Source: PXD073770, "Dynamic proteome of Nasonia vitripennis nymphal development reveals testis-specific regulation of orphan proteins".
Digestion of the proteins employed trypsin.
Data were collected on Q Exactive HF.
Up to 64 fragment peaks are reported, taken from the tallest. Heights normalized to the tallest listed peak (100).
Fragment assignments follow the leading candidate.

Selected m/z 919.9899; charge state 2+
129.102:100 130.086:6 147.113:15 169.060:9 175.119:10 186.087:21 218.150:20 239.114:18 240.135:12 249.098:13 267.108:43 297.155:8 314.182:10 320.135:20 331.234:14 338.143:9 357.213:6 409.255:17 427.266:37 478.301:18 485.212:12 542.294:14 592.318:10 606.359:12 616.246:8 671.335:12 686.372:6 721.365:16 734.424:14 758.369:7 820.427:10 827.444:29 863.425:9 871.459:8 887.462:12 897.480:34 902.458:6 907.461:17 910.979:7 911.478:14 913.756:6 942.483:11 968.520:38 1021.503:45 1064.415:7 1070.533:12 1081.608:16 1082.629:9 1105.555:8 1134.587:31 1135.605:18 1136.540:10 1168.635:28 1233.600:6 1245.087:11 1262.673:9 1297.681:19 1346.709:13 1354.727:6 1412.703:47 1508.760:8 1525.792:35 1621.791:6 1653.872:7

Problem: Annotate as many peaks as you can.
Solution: y1-H2O = 129.102, y1-NH3 = 130.086, y1 = 147.113, b2-NH3 = 169.060, b2 = 186.087, y2 = 218.150, b3-NH3 = 297.155, b3 = 314.182, y3 = 331.234, internal-KLD = 357.213, b4-H2O = 409.255, b4 = 427.266, y4 = 478.301, b5 = 542.294, y5 = 606.359, b6 = 671.335, y6 = 734.424, b7 = 758.369, y14^2 = 827.444, b8 = 871.459, y7 = 897.480, precursor-H2O^2 = 910.979, precursor-NH3^2 = 911.478, b9 = 942.483, y8 = 968.520, y9 = 1081.608, b10 = 1105.555, y10 = 1168.635, b11 = 1233.600, y11 = 1297.681, y12 = 1412.703, y13 = 1525.792, y14 = 1653.872

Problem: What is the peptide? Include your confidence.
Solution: GQKLDESLAYQQFLAK - 99%